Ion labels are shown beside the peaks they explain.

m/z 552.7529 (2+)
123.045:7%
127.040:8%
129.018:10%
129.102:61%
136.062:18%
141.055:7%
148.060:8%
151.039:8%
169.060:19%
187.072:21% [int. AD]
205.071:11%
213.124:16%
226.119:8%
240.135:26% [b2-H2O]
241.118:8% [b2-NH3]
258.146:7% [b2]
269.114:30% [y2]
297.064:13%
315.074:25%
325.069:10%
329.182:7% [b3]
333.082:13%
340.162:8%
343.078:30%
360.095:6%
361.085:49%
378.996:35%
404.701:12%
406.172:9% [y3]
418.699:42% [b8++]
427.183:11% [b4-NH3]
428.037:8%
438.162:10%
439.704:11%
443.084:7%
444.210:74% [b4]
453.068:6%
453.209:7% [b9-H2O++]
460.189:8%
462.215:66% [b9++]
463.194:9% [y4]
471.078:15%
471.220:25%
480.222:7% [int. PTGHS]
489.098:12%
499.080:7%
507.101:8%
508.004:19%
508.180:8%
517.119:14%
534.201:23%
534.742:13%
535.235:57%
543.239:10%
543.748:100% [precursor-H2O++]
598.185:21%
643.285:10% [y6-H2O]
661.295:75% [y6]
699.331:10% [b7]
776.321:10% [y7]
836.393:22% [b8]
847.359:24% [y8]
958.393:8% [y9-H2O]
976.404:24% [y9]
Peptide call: KEADPTGHSY
How sure: 99%
Also possible: none
Mods: none
Mass error: +2.6 ppm
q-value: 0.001
Measured neutral mass: 1103.491 Da

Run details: Organism of origin: Homo sapiens. Conditions of this sample: strain: A375; material: melanoma cells; genotype: wild type; extract: MHC class I immunopeptides (mild acid elution); method: Orbitrap Astral, data dependent acquisition. Keep in mind that nobody digested this sample with a protease before measuring it. Precursors were fragmented using HCD.